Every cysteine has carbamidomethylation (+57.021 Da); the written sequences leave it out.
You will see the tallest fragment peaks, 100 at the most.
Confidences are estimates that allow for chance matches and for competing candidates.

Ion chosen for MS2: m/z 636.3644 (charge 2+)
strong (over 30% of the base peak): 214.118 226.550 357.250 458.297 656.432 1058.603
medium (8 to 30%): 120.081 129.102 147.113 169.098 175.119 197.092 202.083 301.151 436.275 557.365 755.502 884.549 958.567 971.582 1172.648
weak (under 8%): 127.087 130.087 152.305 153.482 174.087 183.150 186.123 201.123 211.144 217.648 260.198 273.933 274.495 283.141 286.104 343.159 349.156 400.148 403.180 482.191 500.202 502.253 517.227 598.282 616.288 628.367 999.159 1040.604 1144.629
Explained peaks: 129.102 y1-H2O, 130.087 y1-NH3, 147.113 y1, 174.087 NS-CO internal, 183.150 PL-CO internal, 186.123 a2, 197.092 b2-NH3, 201.123 VT internal, 202.083 NS internal, 211.144 PL internal, 214.118 b2, 260.198 y2, 283.141 b3-H2O, 301.151 b3, 357.250 y3, 403.180 SSEV internal, 458.297 y4, 500.202 b5-NH3, 517.227 b5, 557.365 y5, 598.282 b6-H2O, 616.288 b6, 656.432 y6, 755.502 y7, 884.549 y8, 971.582 y9, 1040.604 y10-H2O, 1058.603 y10, 1172.648 y11
Likeliest peptide: VNSSEVVVTPLK (confidence 0.99)
Mods: none
Formula: C56H98N14O19
Mass error: +0.8 ppm
Intensity explained: 66%
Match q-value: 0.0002
Neutral mass: 1270.714 Da
Stretches of unproven order: none

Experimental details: Sample source (organism): Fomitopsis pinicola. Enzyme: trypsin. The measurements were made on Orbitrap Exploris 480.